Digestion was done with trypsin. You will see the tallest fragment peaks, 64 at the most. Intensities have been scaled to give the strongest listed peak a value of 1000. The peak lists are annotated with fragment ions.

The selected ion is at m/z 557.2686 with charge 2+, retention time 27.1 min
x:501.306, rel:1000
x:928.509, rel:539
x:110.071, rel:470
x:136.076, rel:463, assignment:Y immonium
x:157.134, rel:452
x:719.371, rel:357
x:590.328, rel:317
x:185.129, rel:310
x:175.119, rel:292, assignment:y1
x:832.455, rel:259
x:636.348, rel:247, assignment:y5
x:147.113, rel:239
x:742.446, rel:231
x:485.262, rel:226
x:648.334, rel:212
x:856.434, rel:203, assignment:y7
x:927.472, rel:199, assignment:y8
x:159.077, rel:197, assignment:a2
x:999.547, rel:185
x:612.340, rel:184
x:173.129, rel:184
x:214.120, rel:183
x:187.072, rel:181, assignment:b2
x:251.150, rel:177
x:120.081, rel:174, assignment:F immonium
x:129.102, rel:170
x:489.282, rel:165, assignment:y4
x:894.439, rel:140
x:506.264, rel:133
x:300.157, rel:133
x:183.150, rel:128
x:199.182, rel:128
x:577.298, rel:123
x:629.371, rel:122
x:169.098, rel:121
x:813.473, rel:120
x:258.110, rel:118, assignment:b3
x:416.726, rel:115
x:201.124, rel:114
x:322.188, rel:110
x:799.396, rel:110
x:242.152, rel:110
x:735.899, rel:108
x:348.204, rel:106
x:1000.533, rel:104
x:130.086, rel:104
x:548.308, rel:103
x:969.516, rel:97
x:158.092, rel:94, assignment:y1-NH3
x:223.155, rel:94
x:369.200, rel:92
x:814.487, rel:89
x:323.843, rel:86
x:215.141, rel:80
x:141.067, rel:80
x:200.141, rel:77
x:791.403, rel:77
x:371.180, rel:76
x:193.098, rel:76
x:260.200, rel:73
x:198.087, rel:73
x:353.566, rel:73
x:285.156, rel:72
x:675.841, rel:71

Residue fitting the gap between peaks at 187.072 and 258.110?
The difference is 71.038, which corresponds to alanine (A), residue mass 71.037.

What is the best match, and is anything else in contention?
GEAGYFSQVR
Assignment confidence: 99%
Next best: none found

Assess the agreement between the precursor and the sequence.
By calculation the m/z is 557.2698, which means an error of -2.2 ppm.

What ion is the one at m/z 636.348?
That's y5 at m/z 636.348, in other words the last 5 residues (FSQVR), charge 1+.

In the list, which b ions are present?
b2 and b3.

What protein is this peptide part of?
THO complex subunit 2 (tho2, E2QCS8), residues 772 to 781.